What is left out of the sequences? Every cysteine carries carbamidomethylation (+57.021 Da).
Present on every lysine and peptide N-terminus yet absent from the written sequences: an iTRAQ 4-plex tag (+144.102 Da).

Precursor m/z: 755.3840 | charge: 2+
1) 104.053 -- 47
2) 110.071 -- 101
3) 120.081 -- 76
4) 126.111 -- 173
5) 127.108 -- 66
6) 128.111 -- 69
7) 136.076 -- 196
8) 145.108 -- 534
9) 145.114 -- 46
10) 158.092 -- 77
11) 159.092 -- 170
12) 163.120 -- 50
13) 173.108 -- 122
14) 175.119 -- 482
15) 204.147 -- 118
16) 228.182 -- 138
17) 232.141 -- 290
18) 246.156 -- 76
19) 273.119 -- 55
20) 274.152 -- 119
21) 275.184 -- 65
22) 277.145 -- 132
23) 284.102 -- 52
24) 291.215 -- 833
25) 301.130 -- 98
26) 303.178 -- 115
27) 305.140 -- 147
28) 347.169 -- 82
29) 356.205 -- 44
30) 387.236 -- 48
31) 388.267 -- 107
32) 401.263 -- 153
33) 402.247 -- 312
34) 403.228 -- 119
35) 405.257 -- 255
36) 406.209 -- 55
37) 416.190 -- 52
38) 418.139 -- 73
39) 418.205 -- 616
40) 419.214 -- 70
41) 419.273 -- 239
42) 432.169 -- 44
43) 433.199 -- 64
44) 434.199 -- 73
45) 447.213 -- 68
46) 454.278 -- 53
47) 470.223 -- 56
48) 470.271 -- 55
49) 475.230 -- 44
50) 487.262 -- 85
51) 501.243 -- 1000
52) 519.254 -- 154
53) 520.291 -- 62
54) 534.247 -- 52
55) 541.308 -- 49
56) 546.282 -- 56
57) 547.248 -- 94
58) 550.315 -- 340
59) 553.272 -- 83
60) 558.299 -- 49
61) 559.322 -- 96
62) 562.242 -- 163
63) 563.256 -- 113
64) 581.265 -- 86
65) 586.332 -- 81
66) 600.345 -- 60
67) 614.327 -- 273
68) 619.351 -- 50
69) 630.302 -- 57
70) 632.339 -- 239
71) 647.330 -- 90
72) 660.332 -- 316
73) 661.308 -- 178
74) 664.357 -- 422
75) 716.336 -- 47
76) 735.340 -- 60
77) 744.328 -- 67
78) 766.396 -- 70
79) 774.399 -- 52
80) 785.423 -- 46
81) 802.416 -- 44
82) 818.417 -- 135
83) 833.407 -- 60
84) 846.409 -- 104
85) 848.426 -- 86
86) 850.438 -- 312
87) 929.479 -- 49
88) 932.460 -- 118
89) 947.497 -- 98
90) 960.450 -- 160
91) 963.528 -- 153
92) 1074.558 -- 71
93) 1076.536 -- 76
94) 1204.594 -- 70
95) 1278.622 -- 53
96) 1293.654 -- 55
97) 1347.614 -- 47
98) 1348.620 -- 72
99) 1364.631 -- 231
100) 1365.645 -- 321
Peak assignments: 120.081: F immonium | 136.076: Y immonium | 145.108: intact tag | 204.147: a1 | 232.141: b1 | 291.215: y1 | 347.169: b2 | 405.257: y2 | 406.209: a3 | 416.190: b3-H2O | 434.199: b3 | 520.291: y3 | 553.272: a4 | 563.256: b4-H2O | 581.265: b4 | 619.351: y4 | 716.336: a5 | 744.328: b5 | 929.479: y6 | 1076.536: y7 | 1278.622: y9
Matches:
* SDSFYFVDNK [90%]
Calculated mass: 1508.7391 Da
Precursor mass error: +9.5 ppm
Explained intensity: 23%
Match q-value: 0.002
Organism: Mus musculus
Observed mass: 1508.753 Da

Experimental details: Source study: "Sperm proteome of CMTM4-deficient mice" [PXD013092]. The sample was obtained from Mus musculus. Conditions of this sample: material: sperm; itraq mix: Cmtm4 knockout and wild type. The protein sample was treated with trypsin for digestion. Spectrometer: Q Exactive.